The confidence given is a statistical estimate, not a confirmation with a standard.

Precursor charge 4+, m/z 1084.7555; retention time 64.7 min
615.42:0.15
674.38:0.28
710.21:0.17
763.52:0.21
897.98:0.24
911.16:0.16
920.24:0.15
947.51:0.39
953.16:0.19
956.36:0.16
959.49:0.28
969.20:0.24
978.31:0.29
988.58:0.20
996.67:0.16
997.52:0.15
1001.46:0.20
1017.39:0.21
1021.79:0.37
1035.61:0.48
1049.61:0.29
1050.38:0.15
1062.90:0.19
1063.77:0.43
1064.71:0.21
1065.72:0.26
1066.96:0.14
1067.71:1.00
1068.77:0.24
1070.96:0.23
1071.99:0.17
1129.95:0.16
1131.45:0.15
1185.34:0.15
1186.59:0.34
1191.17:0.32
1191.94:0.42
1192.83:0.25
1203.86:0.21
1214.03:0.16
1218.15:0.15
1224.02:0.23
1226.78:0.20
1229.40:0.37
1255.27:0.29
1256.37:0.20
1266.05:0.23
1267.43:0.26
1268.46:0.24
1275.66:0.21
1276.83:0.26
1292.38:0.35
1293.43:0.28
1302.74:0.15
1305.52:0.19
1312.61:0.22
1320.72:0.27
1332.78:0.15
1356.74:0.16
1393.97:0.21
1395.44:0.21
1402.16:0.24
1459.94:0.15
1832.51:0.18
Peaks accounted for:
674.38  y5
988.58  y8 +QAD
1191.17  y20++
1226.78  y21++ +A
1191.94  y31+++
1229.40  y32+++ +L
763.52  b8
978.31  b19++
1021.79  b20++ +S
1131.45  b22++ +GY
1402.16  b26++
969.20  b19-H2O++
Rank 1: GPVGDSHLGEIWVNSPHTASGYYTIYDSETLQADHFNTR picked at isotope +1 - speculative, 35%; or GPVGDSHLGEIWVN[+0.9840]SPHTASGYYTIYDSETLQADHFNTR - speculative, 35%

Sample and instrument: Material from Mus musculus was analysed. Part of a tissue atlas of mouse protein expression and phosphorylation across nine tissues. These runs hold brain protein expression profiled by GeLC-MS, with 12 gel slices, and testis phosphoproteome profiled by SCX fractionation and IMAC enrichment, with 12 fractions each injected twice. Recorded for this sample: run type: fraction series; material: brain; extract: whole proteome, in-gel tryptic digest; fraction: 3. Protein digestion was performed with trypsin. Instrument used: LTQ Orbitrap. Fragmentation used: CID. Fragment m/z values are accurate only to about 0.5.